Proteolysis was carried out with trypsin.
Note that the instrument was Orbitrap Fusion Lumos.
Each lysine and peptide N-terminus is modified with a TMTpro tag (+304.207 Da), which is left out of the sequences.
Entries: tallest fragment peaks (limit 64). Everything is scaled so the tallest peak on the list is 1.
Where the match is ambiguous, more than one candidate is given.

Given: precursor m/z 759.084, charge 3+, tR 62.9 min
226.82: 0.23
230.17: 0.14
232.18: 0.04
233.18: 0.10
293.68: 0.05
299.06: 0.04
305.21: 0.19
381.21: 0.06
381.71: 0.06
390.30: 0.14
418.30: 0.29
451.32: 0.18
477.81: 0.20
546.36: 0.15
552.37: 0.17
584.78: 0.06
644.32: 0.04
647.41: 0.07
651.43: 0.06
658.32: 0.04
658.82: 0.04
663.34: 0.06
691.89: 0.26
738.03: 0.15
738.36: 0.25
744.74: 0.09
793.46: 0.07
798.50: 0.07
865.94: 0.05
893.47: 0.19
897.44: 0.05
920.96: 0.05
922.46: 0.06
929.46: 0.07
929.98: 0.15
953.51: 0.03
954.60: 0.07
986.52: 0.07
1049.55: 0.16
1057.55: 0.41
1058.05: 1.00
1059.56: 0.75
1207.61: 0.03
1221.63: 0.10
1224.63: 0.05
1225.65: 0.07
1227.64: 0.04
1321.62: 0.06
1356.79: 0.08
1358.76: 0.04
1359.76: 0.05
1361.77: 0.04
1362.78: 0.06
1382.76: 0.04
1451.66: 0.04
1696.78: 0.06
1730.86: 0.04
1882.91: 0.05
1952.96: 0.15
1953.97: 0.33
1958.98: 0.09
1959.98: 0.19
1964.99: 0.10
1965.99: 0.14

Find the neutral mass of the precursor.
(m/z − 1.00728) × 3 = 2274.230 Da.

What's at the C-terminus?
K, lysine.

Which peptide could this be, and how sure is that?
IQTMDNQADRFVTK, 0.99

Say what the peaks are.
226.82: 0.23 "?"
230.17: 0.14 "?"
232.18: 0.04 "?"
233.18: 0.10 "?"
293.68: 0.05 "?"
299.06: 0.04 "?"
305.21: 0.19 "tag ion"
381.21: 0.06 "?"
381.71: 0.06 "?"
390.30: 0.14 "a1"
418.30: 0.29 "b1"
451.32: 0.18 "y1"
477.81: 0.20 "y5²⁺"
546.36: 0.15 "b2"
552.37: 0.17 "y2"
584.78: 0.06 "?"
644.32: 0.04 "?"
647.41: 0.07 "b3"
651.43: 0.06 "y3"
658.32: 0.04 "?"
658.82: 0.04 "?"
663.34: 0.06 "?"
691.89: 0.26 "y9²⁺"
738.03: 0.15 "?"
738.36: 0.25 "?"
744.74: 0.09 "?"
793.46: 0.07 "?"
798.50: 0.07 "y4"
865.94: 0.05 "?"
893.47: 0.19 "b5"
897.44: 0.05 "?"
920.96: 0.05 "y13-NH3²⁺"
922.46: 0.06 "?"
929.46: 0.07 "y13²⁺"
929.98: 0.15 "?"
953.51: 0.03 "?"
954.60: 0.07 "y5"
986.52: 0.07 "?"
1049.55: 0.16 "?"
1057.55: 0.41 "?"
1058.05: 1.00 "?"
1059.56: 0.75 "?"
1207.61: 0.03 "?"
1221.63: 0.10 "?"
1224.63: 0.05 "?"
1225.65: 0.07 "?"
1227.64: 0.04 "?"
1321.62: 0.06 "b9"
1356.79: 0.08 "?"
1358.76: 0.04 "?"
1359.76: 0.05 "?"
1361.77: 0.04 "?"
1362.78: 0.06 "?"
1382.76: 0.04 "y9"
1451.66: 0.04 "?"
1696.78: 0.06 "?"
1730.86: 0.04 "?"
1882.91: 0.05 "?"
1952.96: 0.15 "?"
1953.97: 0.33 "?"
1958.98: 0.09 "?"
1959.98: 0.19 "?"
1964.99: 0.10 "?"
1965.99: 0.14 "?"